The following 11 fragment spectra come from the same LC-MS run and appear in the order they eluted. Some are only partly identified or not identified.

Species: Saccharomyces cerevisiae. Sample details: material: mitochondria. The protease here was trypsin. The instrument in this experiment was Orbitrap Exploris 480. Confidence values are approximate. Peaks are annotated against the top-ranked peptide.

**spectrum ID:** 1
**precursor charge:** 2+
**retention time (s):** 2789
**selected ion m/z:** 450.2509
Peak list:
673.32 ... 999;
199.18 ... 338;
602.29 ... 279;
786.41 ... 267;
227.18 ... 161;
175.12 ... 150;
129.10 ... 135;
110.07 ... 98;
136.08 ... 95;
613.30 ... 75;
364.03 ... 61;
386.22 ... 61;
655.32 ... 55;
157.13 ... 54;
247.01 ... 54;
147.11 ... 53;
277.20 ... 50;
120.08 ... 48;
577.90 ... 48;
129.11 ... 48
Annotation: 175.12 y1 +R | 602.29 y5 | 673.32 y6 +A | 786.41 y7 +I | 227.18 b2 +LI | 655.32 y6-H2O | 199.18 a2 | 129.11 imm. R
Sequences that fit: {"LIANS(+27.99)TPR": 0.45, "LIANST(+27.99)PR": 0.40, "anything else": 0.15}
Protein: DOCK-like protein 1 (DCK1, Q06409); Protein positions: 251-258

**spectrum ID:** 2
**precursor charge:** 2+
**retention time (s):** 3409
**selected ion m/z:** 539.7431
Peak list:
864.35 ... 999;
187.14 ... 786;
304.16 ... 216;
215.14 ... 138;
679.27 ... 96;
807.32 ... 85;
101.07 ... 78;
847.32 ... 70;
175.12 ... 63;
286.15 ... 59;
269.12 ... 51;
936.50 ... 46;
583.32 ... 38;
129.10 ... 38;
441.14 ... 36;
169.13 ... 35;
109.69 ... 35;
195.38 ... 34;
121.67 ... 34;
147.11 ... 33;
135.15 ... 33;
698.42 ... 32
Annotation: 175.12 y1 +R | 304.16 y2 +E | 679.27 y5 +D(-18.01)YD | 807.32 y6 +Q | 864.35 y7 +G | 215.14 b2 +TL | 286.15 y2-H2O | 847.32 y7-NH3 | 187.14 a2 | 101.07 imm. Q
Sequences that fit: {"TLGQD(-18.01)YDER": 0.40, "TLGQDYD(-18.01)ER": 0.40, "TLGQDYDE(-18.01)R": 0.05}
Protein: Prohibitin-2 (PHB2, P50085); Protein positions: 140-148

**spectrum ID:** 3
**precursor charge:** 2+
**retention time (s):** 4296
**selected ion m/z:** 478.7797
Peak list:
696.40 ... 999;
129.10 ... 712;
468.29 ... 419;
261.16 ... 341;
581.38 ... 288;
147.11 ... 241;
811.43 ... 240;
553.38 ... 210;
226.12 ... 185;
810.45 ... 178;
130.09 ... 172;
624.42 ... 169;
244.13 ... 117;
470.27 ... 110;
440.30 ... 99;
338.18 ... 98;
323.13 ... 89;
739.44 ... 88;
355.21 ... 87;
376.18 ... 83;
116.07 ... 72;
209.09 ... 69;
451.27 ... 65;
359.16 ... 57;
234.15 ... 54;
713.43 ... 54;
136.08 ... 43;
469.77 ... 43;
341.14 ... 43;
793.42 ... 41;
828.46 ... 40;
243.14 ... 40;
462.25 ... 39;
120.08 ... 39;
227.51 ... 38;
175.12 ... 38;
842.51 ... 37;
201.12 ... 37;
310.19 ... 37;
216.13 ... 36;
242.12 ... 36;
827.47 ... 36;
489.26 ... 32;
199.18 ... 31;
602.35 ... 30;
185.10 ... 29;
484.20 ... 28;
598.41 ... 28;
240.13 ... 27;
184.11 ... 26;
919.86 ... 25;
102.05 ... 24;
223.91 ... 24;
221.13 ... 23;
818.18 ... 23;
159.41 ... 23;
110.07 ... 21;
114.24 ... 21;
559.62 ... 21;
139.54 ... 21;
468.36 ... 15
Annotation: 147.11 y1 +K | 261.16 y2 +N | 376.18 y3 +D | 489.26 y4 +I | 602.35 y5 +L | 185.10 b1 +(+27.99)-R | 242.12 b2 +G | 355.21 b3 +L | 468.29 b4 +L | 581.38 b5 +I | 696.40 b6 +D | 810.45 b7 +N | 129.10 y1-H2O | 130.09 y1-NH3 | 243.14 y2-H2O | 244.13 y2-NH3 | 359.16 y3-NH3 | 338.18 b3-NH3 | 451.27 b4-NH3 | 793.42 b7-NH3 | 440.30 a4 | 553.38 a5 | 469.77 precursor-H2O²⁺ | 470.27 precursor-NH3²⁺
Sequences that fit: {"(+27.99)-RGLLIDNK": 0.85, "anything else": 0.15}
Theoretical neutral mass: 955.5451 Da; Error: -0.2 ppm; Explained intensity: 71%; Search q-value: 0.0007; Protein: External NADH-ubiquinone oxidoreductase 1, mitochondrial (NDE1, P40215); Protein positions: 403-410; Order taken from the database: none

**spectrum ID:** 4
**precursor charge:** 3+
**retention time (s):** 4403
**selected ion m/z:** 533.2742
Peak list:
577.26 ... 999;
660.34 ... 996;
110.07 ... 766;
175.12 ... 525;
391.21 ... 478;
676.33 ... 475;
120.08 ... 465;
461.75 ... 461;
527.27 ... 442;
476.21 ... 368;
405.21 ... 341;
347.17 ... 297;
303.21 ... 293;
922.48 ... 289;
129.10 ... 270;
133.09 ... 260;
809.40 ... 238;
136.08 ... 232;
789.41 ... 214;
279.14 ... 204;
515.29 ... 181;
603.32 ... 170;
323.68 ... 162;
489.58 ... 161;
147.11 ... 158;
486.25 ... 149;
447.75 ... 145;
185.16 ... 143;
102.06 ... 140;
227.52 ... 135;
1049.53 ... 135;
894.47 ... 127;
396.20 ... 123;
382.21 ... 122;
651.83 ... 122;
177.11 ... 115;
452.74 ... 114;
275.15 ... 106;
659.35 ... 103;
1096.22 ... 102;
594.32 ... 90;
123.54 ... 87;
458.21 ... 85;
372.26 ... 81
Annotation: 175.12 y1 +R | 347.17 y3 +GD | 476.21 y4 +E | 577.26 y5 +T | 676.33 y6 +V | 789.41 y7 +L | 1049.53 y9 +PY | 603.32 y10²⁺ +R | 660.34 y11²⁺ +N | 279.14 b2 +(+27.99)-IH | 275.15 b4²⁺ +NR | 323.68 b5²⁺ +P | 809.40 b6 +Y | 405.21 b6²⁺ | 922.48 b7 +L | 461.75 b7²⁺ | 396.20 b6-H2O²⁺ | 452.74 b7-H2O²⁺ | 527.27 precursor-H2O³⁺ | 102.06 imm. E | 110.07 imm. H | 136.08 imm. Y
Sequences that fit: {"(+27.99)-IHNRPYLVTEGDR": 0.85, "anything else": 0.15}
Theoretical neutral mass: 1596.8009 Da; Error: -0.1 ppm; Explained intensity: 67%; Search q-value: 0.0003; Protein: Large ribosomal subunit protein bL21m (MRPL49, P40858); Protein positions: 61-73; Order taken from the database: I1-H2, G11-D12

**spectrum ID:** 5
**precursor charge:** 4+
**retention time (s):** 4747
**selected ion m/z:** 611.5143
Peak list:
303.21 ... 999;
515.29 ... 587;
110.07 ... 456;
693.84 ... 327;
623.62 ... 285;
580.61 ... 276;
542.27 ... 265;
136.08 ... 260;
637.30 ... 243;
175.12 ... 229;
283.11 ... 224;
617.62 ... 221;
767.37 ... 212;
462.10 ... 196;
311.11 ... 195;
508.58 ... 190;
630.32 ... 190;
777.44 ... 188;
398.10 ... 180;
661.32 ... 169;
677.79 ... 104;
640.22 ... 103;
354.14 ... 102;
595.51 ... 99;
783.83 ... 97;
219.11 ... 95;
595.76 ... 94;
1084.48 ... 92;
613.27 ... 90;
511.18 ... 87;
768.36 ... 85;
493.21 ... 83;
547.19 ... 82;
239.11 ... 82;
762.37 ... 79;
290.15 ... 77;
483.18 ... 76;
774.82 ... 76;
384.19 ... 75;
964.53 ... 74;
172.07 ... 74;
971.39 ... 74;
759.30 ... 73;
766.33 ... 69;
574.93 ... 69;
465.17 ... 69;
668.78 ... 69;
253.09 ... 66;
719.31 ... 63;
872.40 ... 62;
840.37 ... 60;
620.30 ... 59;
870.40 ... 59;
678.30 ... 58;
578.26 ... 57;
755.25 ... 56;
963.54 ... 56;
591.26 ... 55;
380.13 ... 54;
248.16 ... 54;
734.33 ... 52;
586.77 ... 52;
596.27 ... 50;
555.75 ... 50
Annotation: 175.12 y1 +R | 303.21 y2 +K | 515.29 y4 +PD | 630.32 y5 +D | 767.37 y6 +H | 384.19 y6²⁺ | 586.77 y9²⁺ +QNY | 637.30 y10²⁺ +T | 693.84 y11²⁺ +L | 762.37 y12²⁺ +H | 508.58 y12³⁺ | 542.27 y13³⁺ +T | 870.40 y14²⁺ +D | 580.61 y14³⁺ | 623.62 y15³⁺ +E | 661.32 y16³⁺ +I | 311.11 b2 +M(+15.99)Y | 462.10 b3 +C(+47.98) | 578.26 y9-NH3²⁺ | 398.10 b3-CH4SO | 511.18 b4-CH4SO | 755.25 b6-CH4SO | 283.11 a2 | 595.51 precursor-CH4SO⁴⁺ | 239.11 int TH | 253.09 int HD | 354.14 int DTH | 483.18 int EDTH | 110.07 imm. H | 136.08 imm. Y | 595.76 precursor-CH4SO⁴⁺ iso1
Sequences that fit: {"M(+15.99)YC(+47.98)IEDTHLTQNYHDPDKR": 0.90}
Theoretical neutral mass: 2442.0216 Da; Error: +2.6 ppm; Explained intensity: 71%; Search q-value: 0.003; Protein: Probable 2-methylcitrate dehydratase (PDH1, Q12428); Protein positions: 414-432; Order taken from the database: M1-Y2, Q11-Y13, P16-D17

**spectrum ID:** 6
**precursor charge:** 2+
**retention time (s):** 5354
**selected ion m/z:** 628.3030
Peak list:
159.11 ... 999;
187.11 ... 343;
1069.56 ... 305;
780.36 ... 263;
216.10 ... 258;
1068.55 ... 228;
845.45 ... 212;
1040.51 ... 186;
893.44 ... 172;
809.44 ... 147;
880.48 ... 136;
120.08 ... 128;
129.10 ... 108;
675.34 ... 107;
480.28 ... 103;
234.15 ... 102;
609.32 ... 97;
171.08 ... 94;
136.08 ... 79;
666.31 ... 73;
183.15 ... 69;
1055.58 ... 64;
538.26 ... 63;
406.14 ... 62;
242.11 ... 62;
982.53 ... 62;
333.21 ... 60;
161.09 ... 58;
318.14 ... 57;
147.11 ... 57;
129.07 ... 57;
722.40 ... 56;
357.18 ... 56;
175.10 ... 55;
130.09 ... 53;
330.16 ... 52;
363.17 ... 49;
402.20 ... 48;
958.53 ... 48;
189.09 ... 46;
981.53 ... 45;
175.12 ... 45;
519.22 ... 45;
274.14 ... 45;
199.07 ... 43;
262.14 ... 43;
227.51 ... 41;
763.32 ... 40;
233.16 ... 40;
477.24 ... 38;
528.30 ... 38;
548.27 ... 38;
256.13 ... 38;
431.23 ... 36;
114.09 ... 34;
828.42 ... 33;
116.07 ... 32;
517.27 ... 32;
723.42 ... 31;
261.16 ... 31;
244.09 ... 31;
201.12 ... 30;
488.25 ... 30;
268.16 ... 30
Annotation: 147.11 y1 +K | 262.14 y2 +D | 780.36 y6 | 893.44 y7 +L | 1040.51 y8 +F | 216.10 b2 +TN | 363.17 b3 +F | 129.10 y1-H2O | 130.09 y1-NH3 | 199.07 b2-NH3 | 357.18 int QID | 406.14 int NM(+31.99)Q | 519.22 int LNM(+31.99)Q | 120.08 imm. F
Sequences that fit: {"TNFLNM(+31.99)QIDK": 0.85, "anything else": 0.15}
Theoretical neutral mass: 1254.5914 Da; Error: +0.0 ppm; Explained intensity: 25%; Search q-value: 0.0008; Protein: Probable 2-methylcitrate dehydratase (PDH1, Q12428); Protein positions: 499-508; Order taken from the database: T1-N2, N5-I8

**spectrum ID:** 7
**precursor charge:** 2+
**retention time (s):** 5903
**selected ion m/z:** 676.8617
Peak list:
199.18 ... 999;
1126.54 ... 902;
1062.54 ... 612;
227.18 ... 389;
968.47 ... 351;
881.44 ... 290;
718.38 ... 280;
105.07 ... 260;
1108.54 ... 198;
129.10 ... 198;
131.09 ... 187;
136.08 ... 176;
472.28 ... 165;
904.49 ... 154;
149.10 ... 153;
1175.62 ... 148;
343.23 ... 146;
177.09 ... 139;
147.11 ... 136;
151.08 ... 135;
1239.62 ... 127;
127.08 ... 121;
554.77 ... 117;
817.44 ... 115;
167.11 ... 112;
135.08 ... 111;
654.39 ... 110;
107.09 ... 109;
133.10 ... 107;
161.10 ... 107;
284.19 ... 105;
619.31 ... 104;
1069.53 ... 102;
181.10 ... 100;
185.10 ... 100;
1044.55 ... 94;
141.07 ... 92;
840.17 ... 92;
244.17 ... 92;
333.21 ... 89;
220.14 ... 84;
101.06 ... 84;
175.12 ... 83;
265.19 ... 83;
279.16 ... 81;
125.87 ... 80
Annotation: no ion series assigned
Sequences that fit: no confident match

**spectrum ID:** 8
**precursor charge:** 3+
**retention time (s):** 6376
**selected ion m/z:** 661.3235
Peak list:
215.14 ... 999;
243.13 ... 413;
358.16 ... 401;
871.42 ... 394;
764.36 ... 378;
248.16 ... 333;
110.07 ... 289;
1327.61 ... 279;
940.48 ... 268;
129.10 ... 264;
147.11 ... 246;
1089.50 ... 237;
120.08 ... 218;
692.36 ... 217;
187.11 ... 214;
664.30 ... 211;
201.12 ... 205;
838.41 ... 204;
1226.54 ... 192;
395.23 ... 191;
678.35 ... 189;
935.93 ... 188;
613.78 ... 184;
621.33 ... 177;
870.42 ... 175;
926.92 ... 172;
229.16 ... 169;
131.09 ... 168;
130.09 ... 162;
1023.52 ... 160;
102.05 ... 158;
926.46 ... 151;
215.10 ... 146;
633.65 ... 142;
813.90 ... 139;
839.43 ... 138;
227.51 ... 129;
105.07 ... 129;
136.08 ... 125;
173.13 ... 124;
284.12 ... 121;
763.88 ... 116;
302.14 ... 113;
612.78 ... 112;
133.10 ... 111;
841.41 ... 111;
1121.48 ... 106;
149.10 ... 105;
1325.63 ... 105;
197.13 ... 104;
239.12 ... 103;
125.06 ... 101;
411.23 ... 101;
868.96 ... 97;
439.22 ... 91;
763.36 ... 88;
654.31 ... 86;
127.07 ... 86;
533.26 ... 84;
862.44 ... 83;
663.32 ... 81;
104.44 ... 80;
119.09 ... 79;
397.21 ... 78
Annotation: 147.11 y1 +K | 248.16 y2 +T | 395.23 y3 +F | 692.36 y6 +GPE(+14.02) | 839.43 y7 +F | 940.48 y8 +T | 612.78 y10²⁺ +HM(+15.99) | 1325.63 y11 +T | 663.32 y11²⁺ | 763.36 y13²⁺ +SI | 870.42 y15²⁺ +DV | 243.13 b2 +LE | 358.16 b3 +D | 129.10 y1-H2O | 130.09 y1-NH3 | 1023.52 y9-CH4SO | 654.31 y11-H2O²⁺ | 439.22 b4-H2O | 215.14 a2 | 284.12 int DVS-H2O | 302.14 int DVS | 102.05 imm. E | 110.07 imm. H | 120.08 imm. F
Sequences that fit: {"LEDVSITHM(+15.99)TFGPE(+14.02)FTK": 0.35, "anything else": 0.65}

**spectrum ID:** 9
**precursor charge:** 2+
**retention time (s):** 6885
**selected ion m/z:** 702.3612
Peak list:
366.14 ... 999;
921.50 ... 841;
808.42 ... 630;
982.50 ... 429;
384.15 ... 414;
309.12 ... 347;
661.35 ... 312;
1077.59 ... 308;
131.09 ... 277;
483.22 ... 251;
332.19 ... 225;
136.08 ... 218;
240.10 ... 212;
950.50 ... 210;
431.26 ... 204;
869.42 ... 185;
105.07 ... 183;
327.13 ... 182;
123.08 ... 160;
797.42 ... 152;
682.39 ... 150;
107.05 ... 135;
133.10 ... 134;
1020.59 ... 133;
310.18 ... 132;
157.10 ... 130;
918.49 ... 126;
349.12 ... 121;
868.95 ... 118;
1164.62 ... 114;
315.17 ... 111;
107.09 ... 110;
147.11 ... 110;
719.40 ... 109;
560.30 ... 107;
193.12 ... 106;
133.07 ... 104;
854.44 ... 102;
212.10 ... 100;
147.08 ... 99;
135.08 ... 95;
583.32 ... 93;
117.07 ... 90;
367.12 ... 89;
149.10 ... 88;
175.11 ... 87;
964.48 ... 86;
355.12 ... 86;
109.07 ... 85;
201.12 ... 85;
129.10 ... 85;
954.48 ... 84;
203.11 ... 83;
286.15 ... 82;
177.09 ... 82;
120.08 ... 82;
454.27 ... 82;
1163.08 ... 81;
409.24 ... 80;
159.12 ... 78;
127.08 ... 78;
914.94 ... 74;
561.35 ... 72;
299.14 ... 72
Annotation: 147.11 y1 +K | 332.19 y3 +NA | 431.26 y4 +V | 560.30 y5 +E | 661.35 y6 +T | 808.42 y7 +F | 921.50 y8 +L | 1020.59 y9 +V | 1077.59 y10 +G | 1164.62 y11 +S | 240.10 b2 +(+27.99)-NP | 327.13 b3 +S | 384.15 b4 +G | 483.22 b5 +V | 129.10 y1-H2O | 201.12 y2-NH3 | 315.17 y3-NH3 | 309.12 b3-H2O | 366.14 b4-H2O | 367.12 b4-NH3 | 212.10 a2 | 299.14 a3 | 454.27 int PSGVL | 120.08 imm. F
Sequences that fit: {"(+27.99)-NPSGVLFTEVNAK": 0.90}
Theoretical neutral mass: 1402.7092 Da; Error: -1.0 ppm; Explained intensity: 55%; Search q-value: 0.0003; Protein: Large ribosomal subunit protein mL57 (MRPL15, P36523); Protein positions: 51-63; Order taken from the database: N1-P2, N11-A12

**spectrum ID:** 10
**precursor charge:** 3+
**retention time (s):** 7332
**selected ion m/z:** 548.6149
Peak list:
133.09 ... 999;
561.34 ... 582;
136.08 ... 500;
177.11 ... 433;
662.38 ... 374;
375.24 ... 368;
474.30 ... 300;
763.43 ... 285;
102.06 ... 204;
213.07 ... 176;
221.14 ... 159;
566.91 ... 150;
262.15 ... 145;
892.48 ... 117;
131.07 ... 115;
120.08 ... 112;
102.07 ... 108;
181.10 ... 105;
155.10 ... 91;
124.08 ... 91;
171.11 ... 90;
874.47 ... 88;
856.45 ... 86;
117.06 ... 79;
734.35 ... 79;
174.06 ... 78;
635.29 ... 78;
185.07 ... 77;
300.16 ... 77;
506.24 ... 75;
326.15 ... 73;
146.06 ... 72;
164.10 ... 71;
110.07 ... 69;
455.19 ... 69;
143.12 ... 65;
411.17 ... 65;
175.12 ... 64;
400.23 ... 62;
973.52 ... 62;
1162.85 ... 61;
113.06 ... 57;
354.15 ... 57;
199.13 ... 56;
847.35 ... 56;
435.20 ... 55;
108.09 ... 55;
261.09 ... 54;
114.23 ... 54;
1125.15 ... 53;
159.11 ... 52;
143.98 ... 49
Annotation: 175.12 y1 +R | 262.15 y2 +S | 375.24 y3 +I | 120.08 imm. F
Sequences that fit: {"TTKFFNWDDIISR via the M+1 peak": 0.40, "anything else": 0.60}

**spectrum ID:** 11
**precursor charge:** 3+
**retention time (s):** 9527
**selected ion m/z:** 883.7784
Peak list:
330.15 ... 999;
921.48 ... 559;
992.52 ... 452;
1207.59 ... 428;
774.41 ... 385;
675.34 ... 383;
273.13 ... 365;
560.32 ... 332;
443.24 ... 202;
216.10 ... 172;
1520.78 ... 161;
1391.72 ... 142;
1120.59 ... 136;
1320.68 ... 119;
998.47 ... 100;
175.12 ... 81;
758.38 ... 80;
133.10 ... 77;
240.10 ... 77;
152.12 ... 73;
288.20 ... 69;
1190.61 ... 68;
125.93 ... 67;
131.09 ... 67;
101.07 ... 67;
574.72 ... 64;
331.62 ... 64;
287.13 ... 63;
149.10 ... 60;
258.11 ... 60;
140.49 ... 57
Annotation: 175.12 y1 +R | 288.20 y2 +L | 560.32 y5 +GQS | 675.34 y6 +D | 774.41 y7 +V | 921.48 y8 +F | 992.52 y9 +A | 1120.59 y10 +Q | 1207.59 y11 +S | 1320.68 y12 +L | 1391.72 y13 +A | 1520.78 y14 +E | 273.13 b2 +(+27.99)-ML | 330.15 b3 +G | 443.24 b4 +L | 998.47 b9-H2O | 216.10 int SQ | 240.10 int QE-H2O | 258.11 int QE | 287.13 int SQA | 101.07 imm. Q
Sequences that fit: {"(+27.99)-MLGLSQEQTIEALSQAFVDGQSLR": 0.85, "anything else": 0.15}
Theoretical neutral mass: 2648.3116 Da; Error: +0.7 ppm; Explained intensity: 89%; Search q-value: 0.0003; Protein: Probable 2-methylcitrate dehydratase (PDH1, Q12428); Protein positions: 214-237; Order taken from the database: M1-L2, S5-I10, G20-S22